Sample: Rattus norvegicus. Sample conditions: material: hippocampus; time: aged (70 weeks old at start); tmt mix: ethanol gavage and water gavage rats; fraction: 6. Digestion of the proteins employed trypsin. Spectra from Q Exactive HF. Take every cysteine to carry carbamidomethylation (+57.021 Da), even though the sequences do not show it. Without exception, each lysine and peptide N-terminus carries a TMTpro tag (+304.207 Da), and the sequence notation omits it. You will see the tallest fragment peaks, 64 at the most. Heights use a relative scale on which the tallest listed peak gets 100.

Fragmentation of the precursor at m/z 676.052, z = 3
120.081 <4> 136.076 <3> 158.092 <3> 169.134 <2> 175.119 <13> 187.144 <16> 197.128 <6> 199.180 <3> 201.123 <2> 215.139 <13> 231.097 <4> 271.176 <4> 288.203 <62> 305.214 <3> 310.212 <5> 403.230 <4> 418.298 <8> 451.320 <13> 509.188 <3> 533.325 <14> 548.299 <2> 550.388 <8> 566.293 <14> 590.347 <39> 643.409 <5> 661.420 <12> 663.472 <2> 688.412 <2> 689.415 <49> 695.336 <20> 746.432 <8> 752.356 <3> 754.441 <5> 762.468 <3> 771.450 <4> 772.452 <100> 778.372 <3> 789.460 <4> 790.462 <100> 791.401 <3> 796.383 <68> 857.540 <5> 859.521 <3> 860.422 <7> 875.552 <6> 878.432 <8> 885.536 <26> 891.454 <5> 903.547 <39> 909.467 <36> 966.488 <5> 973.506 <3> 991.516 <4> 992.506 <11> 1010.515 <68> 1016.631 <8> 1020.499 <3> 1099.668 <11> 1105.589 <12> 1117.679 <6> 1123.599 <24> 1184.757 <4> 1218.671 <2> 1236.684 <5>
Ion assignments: 175.119 (y1), 288.203 (y2), 403.230 (y3), 566.293 (y4), 695.336 (y5), 796.383 (y6), 909.467 (y7), 1010.515 (y8), 1123.599 (y9), 1236.684 (y10), 418.298 (b1), 533.325 (b2), 590.347 (b3), 689.415 (b4), 790.462 (b5), 903.547 (b6), 1016.631 (b7), 1117.679 (b8), 158.092 (y1-NH3), 271.176 (y2-NH3), 778.372 (y6-H2O), 891.454 (y7-H2O), 992.506 (y8-H2O), 1105.589 (y9-H2O), 1218.671 (y10-H2O), 772.452 (b5-H2O), 885.536 (b6-H2O), 1099.668 (b8-H2O), 661.420 (a4), 762.468 (a5), 875.552 (a6), 187.144 (int(TL-CO)), 197.128 (int(TL-H2O)), 201.123 (int(VT)), 215.139 (int(TL)), 231.097 (int(TE)), 509.188 (int(TEYD)), 136.076 (Imm-Y), 305.214 (cleaved tag)
Potential peptides:
1. LDGVTLLTLTEYDLR	0.99
Molecular formula: C85[13C]7H153N19[15N]2O29
Calculated monoisotopic mass: 2025.1319 Da
Matched intensity: 88%
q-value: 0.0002
Protein: Sphingomyelin synthase-related protein 1 (Samd8, Q641X0)
Taxon: Rattus norvegicus
Measured neutral mass: 2025.134 Da